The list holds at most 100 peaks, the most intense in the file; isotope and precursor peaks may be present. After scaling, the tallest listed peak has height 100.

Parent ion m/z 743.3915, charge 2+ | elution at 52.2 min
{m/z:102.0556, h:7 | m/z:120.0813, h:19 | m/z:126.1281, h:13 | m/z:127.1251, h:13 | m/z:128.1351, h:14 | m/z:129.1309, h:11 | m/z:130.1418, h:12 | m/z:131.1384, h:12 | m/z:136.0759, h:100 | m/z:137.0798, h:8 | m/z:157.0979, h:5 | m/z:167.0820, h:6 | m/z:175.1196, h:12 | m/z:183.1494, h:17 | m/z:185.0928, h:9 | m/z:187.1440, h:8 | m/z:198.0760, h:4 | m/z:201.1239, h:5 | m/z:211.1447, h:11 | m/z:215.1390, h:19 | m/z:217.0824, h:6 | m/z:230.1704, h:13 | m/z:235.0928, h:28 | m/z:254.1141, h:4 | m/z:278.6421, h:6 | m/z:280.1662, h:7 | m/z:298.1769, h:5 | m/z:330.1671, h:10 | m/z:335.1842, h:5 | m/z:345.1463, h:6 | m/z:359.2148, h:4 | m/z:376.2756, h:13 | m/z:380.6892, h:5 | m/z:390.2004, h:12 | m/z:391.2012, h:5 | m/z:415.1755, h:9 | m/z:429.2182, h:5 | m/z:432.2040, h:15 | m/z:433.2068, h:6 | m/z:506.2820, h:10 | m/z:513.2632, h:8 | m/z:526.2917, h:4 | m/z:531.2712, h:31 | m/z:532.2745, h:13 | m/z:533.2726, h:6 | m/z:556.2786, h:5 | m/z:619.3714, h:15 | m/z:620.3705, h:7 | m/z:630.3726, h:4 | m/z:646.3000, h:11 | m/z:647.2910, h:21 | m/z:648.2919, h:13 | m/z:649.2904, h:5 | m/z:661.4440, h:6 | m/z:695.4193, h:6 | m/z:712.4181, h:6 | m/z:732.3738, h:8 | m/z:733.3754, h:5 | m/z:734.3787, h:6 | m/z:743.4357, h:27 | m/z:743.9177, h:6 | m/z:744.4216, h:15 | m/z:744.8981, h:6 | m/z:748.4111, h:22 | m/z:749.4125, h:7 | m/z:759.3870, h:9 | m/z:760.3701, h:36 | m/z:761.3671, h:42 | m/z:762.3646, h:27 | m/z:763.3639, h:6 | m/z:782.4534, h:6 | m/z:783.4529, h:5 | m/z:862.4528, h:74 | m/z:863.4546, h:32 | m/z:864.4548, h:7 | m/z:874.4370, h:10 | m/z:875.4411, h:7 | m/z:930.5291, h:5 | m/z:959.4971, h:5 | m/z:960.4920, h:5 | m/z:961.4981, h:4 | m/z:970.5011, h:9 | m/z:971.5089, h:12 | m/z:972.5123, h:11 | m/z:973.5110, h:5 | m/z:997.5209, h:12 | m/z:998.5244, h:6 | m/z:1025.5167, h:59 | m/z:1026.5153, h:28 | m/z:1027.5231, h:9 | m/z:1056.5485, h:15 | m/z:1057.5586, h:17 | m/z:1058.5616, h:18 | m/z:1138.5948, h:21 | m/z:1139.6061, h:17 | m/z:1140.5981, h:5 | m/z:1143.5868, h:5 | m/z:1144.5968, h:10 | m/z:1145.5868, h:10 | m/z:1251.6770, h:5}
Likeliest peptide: (tmt)-EFLENYLLTD
Estimated probability: 0.99
Molecular formula: C66[13C]4H105N12[15N]O22
Theoretical neutral mass: 1484.7602 Da
Precursor error: +5.6 ppm
Explained intensity: 48%
Bonds covered: 8 of 9
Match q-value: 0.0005
Protein match: Maltose/maltodextrin-binding periplasmic protein (malE, P0AEX9)
Protein positions: 304-313
Species: Escherichia coli
Measured neutral mass: 1484.768 Da
Stretches of unproven order: T9-D10
Assigned peaks: 235.0928 (y2); 359.2148 (b1); 506.2820 (b2); 619.3714 (b3); 748.4111 (b4); 862.4528 (b5); 1025.5167 (b6); 1138.5948 (b7); 1251.6770 (b8); 217.0824 (y2-H2O); 330.1671 (y3-H2O); 997.5209 (a6); 734.3787 (p-H2O++); 390.2004 (internal FLE); 391.2012 (internal NYL); 102.0556 (imm. E); 120.0813 (imm. F); 136.0759 (imm. Y); 230.1704 (tag ion); 126.1281 (reporter); 127.1251 (reporter); 128.1351 (reporter); 129.1309 (reporter); 130.1418 (reporter); 131.1384 (reporter); 137.0798 (imm. Y isotope); 620.3705 (b3 isotope); 749.4125 (b4 isotope); 863.4546 (b5 isotope); 864.4548 (b5 2nd isotope); 998.5244 (a6 isotope); 1026.5153 (b6 isotope); 1027.5231 (b6 2nd isotope); 1139.6061 (b7 isotope)

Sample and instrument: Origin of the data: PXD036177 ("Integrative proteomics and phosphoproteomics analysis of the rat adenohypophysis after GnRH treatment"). The biological material was derived from Rattus norvegicus. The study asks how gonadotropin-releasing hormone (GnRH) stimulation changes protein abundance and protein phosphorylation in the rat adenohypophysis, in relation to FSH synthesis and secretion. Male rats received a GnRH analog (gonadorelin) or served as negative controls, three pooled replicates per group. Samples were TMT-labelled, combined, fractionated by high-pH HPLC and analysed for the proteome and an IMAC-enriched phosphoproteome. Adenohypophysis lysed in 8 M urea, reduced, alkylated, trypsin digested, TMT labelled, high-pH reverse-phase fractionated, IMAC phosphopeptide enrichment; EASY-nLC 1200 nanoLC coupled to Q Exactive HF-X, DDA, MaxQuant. Proteolysis was carried out with trypsin. Fragmentation type: HCD.